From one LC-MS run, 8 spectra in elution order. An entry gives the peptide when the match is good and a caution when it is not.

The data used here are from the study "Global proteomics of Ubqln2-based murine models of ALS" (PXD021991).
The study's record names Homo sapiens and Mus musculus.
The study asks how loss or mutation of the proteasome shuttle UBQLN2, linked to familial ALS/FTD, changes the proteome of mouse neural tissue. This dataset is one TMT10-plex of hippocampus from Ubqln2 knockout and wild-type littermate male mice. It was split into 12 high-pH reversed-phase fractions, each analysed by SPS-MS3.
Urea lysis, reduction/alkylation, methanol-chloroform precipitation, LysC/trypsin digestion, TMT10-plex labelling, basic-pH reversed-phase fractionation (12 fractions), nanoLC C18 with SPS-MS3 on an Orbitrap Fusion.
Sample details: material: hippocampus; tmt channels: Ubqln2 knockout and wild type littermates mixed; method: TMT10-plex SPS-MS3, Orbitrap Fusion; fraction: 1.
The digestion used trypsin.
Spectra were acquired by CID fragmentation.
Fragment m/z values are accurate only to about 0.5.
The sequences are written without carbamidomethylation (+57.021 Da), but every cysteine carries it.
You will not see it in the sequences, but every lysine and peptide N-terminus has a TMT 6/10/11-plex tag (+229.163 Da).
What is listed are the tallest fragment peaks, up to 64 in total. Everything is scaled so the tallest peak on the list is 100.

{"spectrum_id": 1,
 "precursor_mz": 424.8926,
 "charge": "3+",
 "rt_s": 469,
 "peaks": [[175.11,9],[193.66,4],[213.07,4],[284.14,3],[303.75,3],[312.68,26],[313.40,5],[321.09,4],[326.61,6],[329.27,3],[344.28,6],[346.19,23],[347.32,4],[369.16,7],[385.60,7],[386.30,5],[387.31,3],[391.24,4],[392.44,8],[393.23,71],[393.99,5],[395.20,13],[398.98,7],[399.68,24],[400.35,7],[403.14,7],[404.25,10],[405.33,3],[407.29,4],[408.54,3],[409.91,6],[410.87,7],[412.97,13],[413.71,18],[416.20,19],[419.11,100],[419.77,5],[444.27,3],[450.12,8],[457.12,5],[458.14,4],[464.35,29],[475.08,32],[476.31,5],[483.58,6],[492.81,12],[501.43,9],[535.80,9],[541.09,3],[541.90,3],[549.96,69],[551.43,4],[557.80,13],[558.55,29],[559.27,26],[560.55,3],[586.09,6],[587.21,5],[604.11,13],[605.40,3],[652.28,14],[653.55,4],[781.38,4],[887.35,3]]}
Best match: RPWEEGNR, high, 95%
Labelled peaks: [(175.11, "y1"), (346.19, "y3"), (386.30, "b1"), (399.68, "b4^2"), (419.11, "parent-H2O^3"), (444.27, "y7^2"), (464.35, "b5^2"), (475.08, "y4"), (492.81, "b6^2"), (549.96, "b7^2"), (604.11, "y5"), (652.28, "b3-NH3"), (887.35, "y7")]

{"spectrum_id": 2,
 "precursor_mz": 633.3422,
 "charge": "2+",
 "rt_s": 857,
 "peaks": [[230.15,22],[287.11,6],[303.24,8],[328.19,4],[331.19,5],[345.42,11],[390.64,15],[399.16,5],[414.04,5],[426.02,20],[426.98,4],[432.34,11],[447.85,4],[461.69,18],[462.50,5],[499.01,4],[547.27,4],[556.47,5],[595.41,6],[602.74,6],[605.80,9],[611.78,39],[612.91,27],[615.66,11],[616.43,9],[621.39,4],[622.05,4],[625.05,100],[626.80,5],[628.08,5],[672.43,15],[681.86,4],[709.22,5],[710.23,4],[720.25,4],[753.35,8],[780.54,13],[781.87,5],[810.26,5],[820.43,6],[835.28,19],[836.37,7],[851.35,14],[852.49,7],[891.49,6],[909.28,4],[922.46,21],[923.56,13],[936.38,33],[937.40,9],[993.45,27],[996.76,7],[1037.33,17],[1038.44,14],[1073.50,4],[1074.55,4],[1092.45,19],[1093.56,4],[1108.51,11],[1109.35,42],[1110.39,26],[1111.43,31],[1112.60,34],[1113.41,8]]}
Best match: unknown

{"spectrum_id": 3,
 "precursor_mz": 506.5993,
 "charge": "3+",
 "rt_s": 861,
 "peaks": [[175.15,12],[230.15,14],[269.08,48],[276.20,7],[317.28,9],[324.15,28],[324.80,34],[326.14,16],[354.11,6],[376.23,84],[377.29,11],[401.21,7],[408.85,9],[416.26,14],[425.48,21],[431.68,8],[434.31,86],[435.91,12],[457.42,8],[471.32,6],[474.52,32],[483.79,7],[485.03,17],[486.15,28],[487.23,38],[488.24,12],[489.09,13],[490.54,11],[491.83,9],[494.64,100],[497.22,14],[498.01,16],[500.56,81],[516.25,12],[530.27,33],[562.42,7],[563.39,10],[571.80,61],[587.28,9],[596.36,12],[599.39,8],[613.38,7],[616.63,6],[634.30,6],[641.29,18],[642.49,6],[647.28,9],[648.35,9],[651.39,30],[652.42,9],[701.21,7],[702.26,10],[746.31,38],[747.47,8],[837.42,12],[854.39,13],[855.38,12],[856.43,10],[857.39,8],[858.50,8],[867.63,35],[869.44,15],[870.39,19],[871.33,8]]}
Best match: unidentified

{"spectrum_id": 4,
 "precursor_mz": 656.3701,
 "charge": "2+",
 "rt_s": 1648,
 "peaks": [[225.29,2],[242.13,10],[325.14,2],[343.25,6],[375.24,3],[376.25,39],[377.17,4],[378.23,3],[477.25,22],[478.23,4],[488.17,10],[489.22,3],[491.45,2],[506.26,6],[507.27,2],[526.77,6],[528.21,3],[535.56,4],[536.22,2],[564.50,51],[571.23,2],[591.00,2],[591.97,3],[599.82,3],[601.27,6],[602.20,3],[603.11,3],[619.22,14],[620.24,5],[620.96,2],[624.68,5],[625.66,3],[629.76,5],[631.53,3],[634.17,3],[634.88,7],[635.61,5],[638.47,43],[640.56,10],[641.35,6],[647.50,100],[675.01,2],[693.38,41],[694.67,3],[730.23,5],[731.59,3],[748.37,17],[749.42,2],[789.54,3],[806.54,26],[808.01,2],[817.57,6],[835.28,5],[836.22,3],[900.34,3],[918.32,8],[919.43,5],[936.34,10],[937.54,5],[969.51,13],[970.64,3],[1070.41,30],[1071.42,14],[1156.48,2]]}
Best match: unidentified

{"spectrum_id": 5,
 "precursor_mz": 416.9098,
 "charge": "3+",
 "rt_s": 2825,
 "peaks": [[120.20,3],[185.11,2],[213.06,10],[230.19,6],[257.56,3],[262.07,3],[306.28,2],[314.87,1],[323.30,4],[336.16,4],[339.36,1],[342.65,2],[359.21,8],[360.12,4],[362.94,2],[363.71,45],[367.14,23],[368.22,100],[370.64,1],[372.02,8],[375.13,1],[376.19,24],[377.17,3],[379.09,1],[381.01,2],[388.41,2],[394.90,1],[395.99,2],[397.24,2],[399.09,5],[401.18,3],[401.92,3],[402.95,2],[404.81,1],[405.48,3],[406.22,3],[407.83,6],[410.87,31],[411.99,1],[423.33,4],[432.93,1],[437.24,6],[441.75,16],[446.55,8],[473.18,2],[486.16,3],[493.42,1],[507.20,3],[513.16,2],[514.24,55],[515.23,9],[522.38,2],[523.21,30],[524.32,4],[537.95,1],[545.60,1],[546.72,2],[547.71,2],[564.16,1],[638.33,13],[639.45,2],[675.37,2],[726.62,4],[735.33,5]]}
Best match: unidentified

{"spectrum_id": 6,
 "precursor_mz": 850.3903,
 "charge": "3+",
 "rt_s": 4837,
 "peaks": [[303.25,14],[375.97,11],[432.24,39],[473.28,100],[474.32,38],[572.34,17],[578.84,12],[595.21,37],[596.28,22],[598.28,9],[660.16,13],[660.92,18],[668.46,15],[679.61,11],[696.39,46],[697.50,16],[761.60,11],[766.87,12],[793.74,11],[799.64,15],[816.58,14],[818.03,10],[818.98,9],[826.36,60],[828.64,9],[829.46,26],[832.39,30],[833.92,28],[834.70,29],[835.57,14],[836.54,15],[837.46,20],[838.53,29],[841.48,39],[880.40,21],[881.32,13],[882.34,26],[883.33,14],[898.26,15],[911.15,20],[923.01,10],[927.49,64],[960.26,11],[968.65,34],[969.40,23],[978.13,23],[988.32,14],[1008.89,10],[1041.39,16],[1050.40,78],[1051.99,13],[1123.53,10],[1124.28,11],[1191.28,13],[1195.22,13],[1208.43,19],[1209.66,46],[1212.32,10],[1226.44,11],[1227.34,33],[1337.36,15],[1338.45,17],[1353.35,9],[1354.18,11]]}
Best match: none found

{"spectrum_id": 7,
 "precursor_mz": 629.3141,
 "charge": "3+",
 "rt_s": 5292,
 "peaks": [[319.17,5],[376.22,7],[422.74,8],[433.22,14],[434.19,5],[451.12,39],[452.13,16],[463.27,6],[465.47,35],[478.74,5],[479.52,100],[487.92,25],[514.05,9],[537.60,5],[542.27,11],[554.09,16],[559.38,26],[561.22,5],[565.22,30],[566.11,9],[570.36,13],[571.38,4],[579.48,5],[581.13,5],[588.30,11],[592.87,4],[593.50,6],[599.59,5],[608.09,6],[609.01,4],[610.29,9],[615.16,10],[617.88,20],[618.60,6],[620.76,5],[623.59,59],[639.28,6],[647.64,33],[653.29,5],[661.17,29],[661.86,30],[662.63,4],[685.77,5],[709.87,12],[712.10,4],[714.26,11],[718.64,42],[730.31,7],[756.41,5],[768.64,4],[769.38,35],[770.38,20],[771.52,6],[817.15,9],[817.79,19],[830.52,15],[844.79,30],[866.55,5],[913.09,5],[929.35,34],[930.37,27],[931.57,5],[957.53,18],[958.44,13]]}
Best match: unknown

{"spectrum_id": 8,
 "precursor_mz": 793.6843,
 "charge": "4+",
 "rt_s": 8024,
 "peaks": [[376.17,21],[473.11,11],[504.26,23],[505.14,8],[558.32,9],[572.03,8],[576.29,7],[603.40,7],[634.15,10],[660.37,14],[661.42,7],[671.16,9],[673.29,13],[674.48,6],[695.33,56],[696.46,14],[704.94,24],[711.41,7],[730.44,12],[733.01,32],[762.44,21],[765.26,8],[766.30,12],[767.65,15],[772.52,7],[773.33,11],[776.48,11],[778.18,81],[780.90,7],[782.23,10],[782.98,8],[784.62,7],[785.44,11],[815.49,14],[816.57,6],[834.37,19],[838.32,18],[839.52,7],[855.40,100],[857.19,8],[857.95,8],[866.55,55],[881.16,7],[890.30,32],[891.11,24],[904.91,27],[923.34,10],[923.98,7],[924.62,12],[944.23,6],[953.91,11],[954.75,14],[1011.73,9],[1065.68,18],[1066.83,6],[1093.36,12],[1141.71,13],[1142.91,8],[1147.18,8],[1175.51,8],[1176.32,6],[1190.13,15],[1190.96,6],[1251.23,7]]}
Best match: unknown